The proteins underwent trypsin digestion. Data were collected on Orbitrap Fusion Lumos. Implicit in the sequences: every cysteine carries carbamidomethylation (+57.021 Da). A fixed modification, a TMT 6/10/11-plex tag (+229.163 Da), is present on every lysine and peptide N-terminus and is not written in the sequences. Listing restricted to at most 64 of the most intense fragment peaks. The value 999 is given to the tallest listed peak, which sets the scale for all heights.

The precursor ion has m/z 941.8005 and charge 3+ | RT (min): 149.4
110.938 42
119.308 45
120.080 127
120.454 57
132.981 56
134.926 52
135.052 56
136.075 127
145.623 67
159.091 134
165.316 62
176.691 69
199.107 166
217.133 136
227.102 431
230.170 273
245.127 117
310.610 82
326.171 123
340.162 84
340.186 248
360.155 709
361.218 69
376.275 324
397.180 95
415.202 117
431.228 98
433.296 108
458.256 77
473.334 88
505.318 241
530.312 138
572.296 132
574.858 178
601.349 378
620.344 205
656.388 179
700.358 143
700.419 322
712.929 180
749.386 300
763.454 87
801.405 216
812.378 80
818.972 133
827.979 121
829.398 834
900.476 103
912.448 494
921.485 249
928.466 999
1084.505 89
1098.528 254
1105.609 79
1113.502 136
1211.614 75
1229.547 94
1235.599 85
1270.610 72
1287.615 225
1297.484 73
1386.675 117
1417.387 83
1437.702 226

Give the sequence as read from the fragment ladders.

For the precursor at m/z 941.8005 in charge state 3+, the neutral mass is 2822.380 Da.

y series | from C-terminus | start H2O + H+ (19.018):
y1 376.275: +357.257 = K(+229.16)
y2 505.318: +129.043 = E
y3 620.344: +115.026 = D
y4 749.386: +129.042 = E
y5 912.448: +163.062 = Y
y6 1098.528: +186.080 = W
y7 1211.614: +113.086 = L/I
y9 1437.702: +226.088 = a gap consistent with E + P
The whole peptide (MH+) lies 1385.68 above the last y ion, matching a gap, left open

From a start of one proton (1.007), the b ions read from the N-terminal end:
b2 458.256: +457.249 = a gap consistent with M + P, or N + N, after taking off the terminal +229.16
b3 572.296: +114.040 = N
b4 700.358: +128.062 = Q
b5 829.398: +129.040 = E
b6 928.466: +99.068 = V
b(n) 1287.615: +359.149 = a gap, left open
b(n) 1386.675: +99.060 = V

Partial sequence: <gap 457.249>NQEV<gap 359.149>V<gap 226.088>LWYEDEK. I and L are not distinguished.

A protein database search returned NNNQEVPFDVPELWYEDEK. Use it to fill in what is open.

(+229.16)-NN accounts for the 457.249 gap (calc. 457.249).
PFD accounts for the 359.149 gap (calc. 359.148).
PE accounts for the 226.088 gap (calc. 226.095).
Its calculated mass is 2822.380 Da, and the precursor gives 2822.380.

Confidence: high
Marked peaks: 376.275 is y_1 +K, 505.318 is y_2 +E, 620.344 is y_3 +D, 749.386 is y_4 +E, 912.448 is y_5 +Y, 1098.528 is y_6 +W, 1211.614 is y_7 +L, 1437.702 is y_9 +PE, 458.256 is b_2 +NN, 572.296 is b_3 +N, 700.358 is b_4 +Q, 829.398 is b_5 +E, 928.466 is b_6 +V, 1287.615 is b_9 +PFD, 1386.675 is b_10 +V, 812.378 is b_5-NH3, 801.405 is a_5, 900.476 is a_6, 199.107 is internal PE-CO, 217.133 is internal PF-CO, 227.102 is internal PE, 245.127 is internal PF, 326.171 is internal EVP, 340.186 is internal PEL, 360.155 is internal PFD, 120.080 is immonium F, 136.075 is immonium Y, 159.091 is immonium W, 230.170 is whole tag